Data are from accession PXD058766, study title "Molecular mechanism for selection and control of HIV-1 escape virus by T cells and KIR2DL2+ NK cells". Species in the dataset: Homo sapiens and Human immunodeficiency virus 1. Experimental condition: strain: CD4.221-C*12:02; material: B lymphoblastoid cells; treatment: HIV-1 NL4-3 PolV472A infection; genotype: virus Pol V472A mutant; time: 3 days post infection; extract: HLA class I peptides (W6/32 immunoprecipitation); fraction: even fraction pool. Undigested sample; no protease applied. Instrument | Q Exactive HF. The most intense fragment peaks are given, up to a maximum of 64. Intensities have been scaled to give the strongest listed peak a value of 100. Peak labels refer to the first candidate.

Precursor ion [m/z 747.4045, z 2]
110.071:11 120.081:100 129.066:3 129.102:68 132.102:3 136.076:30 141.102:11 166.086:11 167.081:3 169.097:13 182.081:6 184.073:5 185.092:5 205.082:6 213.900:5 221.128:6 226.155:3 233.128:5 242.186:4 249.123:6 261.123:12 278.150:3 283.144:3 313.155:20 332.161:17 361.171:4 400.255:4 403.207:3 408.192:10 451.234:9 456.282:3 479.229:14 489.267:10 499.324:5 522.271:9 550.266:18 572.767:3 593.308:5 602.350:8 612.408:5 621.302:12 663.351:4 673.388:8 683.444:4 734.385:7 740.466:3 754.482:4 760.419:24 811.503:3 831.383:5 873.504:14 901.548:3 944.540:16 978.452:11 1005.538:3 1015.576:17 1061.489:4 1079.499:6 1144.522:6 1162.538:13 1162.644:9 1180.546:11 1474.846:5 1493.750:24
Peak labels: [(120.081, "F immonium"), (129.066, "internal GA"), (136.076, "Y immonium"), (141.102, "a2"), (169.097, "b2"), (205.082, "y2"), (233.128, "internal PY-CO"), (242.186, "internal LK"), (261.123, "internal PY"), (332.161, "b3"), (361.171, "y4"), (400.255, "internal SALK"), (408.192, "internal PYF"), (451.234, "a4"), (479.229, "b4"), (489.267, "y5"), (522.271, "a5"), (550.266, "b5"), (593.308, "a6"), (602.350, "y6"), (621.302, "b6"), (663.351, "internal PYFAAI"), (673.388, "y7"), (734.385, "b7"), (760.419, "y8"), (873.504, "y9"), (944.540, "y10"), (1005.538, "b10"), (1015.576, "y11"), (1162.644, "y12")]
Peptide: APYFAAISALKVGAD (0.99)
Mods: none
Elemental formula: C70H108N16O20
Explained intensity: 59%
Backbone bonds with an ion: 11 of 14
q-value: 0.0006
Protein match: ATP-dependent (S)-NAD(P)H-hydrate dehydratase (NAXD, Q8IW45)
Protein positions: 88-102
Neutral mass: 1492.794 Da
Stretches of unproven order: A1-P2, V12-G13, A14-D15